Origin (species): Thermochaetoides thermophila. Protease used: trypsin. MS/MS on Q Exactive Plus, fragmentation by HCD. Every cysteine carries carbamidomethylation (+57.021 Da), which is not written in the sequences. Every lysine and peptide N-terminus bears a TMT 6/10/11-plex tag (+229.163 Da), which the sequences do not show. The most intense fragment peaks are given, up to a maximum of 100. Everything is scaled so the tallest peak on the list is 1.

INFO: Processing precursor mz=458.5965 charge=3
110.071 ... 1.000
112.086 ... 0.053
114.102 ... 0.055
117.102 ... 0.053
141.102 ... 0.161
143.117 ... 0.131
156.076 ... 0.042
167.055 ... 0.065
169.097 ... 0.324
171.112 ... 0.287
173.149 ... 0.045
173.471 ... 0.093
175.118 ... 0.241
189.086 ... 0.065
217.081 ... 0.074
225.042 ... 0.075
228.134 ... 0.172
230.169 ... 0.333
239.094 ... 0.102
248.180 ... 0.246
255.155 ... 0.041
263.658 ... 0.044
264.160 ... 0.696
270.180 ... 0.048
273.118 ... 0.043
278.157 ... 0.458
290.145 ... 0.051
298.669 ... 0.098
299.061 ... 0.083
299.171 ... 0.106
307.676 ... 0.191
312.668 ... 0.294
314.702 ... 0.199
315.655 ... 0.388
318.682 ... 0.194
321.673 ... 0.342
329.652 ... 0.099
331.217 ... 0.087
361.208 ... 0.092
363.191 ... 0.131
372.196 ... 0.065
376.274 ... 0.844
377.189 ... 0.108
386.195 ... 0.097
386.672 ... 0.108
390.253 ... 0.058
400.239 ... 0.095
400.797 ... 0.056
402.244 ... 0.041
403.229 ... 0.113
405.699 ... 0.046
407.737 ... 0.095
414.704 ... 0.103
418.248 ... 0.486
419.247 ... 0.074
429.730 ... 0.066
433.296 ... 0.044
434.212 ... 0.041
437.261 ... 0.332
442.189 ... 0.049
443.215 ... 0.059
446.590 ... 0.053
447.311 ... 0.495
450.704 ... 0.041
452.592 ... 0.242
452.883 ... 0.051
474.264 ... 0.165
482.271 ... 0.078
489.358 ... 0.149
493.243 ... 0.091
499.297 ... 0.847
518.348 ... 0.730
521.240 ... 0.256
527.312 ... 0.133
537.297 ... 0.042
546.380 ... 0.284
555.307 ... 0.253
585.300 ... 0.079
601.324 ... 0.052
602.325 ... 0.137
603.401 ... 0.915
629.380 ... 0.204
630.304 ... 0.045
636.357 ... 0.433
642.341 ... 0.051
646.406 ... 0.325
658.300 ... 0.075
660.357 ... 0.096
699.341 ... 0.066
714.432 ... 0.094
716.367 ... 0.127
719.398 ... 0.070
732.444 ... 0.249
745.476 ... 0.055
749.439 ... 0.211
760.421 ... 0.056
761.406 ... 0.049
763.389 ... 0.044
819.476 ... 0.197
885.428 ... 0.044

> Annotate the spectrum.
y1 +K: 376.274
y2 +L: 489.358
y3 +G: 546.380
y4 +G: 603.401
y5 +E: 732.444
y6 +S: 819.476
b1 +T: 331.217
b2 +S: 418.248
b3 +H: 555.307
b3++: 278.157
b4 +S: 642.341
b4++: 321.673
b5++ +E: 386.195
b6++ +G: 414.704
b7 +G: 885.428
b7++: 443.215
y5-H2O: 714.432
b2-H2O: 400.239
b3-H2O: 537.297
b4-H2O++: 312.668
b5-H2O++: 377.189
b6-H2O++: 405.699
b7-H2O++: 434.212
a2: 390.253
a3: 527.312
precursor-H2O+++: 452.592
int. GGL: 228.134
immonium H: 110.071
cleaved tag: 230.169

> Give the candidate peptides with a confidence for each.
1) TSHSEGGLK (0.99)

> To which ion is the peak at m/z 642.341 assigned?
That's b4 at m/z 642.341, in other words the first 4 residues (TSHS), charge 1+.

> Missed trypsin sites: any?
It has none.

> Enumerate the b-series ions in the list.
b1, b2, b3, b4, b5, b6 and b7.